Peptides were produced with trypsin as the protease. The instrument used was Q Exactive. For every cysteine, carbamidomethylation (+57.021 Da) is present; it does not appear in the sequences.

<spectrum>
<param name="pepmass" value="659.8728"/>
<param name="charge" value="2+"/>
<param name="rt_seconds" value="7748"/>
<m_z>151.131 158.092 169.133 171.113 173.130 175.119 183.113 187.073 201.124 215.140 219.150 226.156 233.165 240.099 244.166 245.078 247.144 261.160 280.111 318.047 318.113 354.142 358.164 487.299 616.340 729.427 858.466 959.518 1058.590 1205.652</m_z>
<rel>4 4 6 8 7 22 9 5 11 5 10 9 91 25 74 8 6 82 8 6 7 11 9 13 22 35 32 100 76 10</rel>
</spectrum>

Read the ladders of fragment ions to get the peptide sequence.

Neutral mass 1317.731 Da (precursor m/z 659.8728, 2+).

y series read C-terminus first; origin at water plus a proton (19.018):
y1 175.119: +156.101 = R
y? 487.299: +312.180 = an unassigned stretch
y? 616.340: +129.041 = E
y? 729.427: +113.087 = L/I
y? 858.466: +129.039 = E
y? 959.518: +101.052 = T
y? 1058.590: +99.072 = V
y? 1205.652: +147.062 = F
Subtract the last y ion from the whole peptide (MH+): 113.09 = L/I

Sequence with mass gaps: LFVTELE[gap 312.180]R. I and L are not distinguished.

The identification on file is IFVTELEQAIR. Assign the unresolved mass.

QAI accounts for the 312.180 gap (calc. 312.180).
Its calculated mass is 1317.729 Da, and the precursor gives 1317.731.

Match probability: 99%
Peak assignments: y1-NH3 (158.092) | internal VT-CO (173.130) | y1 (175.119) | internal VT-H2O (183.113) | internal VT (201.124) | internal FV-CO (219.150) | a2 (233.165) | internal FV (247.144) | b2 (261.160) | y4 (487.299) | y5 (616.340) | y6 (729.427) | y7 (858.466) | y8 (959.518) | y9 (1058.590) | y10 (1205.652)